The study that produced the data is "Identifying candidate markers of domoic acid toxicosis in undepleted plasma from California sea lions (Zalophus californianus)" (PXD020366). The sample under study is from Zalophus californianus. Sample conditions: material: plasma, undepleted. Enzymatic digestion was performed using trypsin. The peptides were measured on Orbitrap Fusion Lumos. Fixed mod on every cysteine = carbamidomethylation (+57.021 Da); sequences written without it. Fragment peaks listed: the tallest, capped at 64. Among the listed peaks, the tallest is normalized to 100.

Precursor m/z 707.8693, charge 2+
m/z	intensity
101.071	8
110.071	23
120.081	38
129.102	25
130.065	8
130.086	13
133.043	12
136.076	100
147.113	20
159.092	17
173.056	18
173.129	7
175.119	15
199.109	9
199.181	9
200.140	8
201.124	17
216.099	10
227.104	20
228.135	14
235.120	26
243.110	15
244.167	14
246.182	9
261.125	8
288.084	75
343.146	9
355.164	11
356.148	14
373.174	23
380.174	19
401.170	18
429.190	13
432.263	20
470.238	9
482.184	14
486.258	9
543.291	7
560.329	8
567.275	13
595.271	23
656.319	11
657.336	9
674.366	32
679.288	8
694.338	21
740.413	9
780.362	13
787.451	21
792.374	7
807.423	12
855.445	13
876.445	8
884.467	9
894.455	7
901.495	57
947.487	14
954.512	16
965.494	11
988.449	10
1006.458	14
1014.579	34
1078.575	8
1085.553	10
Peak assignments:
101.07 → imm. Q
129.10 → y(1)-H2O+
130.09 → y(1)-NH3+
147.11 → y(1)+
159.09 → imm. W
173.06 → b(2)+
246.18 → y(2)+
288.08 → b(3)+
373.17 → a(4)+
401.17 → b(4)+
429.19 → int NQW
432.26 → y(3)+
470.24 → int NINQ
543.29 → y(4)-NH3+
657.34 → y(5)-NH3+
674.37 → y(5)+
787.45 → y(6)+
884.47 → y(7)-NH3+
901.50 → y(7)+
1014.58 → y(8)+
Interpretation: GDDLLNINQWVK 99%
PTMs: none
Molecular formula: C63H99N17O20
Precursor error: -0.8 ppm
Intensity explained: 40%
Cleavages seen: 9 of 11
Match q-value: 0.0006
From protein: Alpha-2-antiplasmin isoform X1 (SERPINF2, A0A6J2B382)
Location: 295-306
Taxon: Zalophus californianus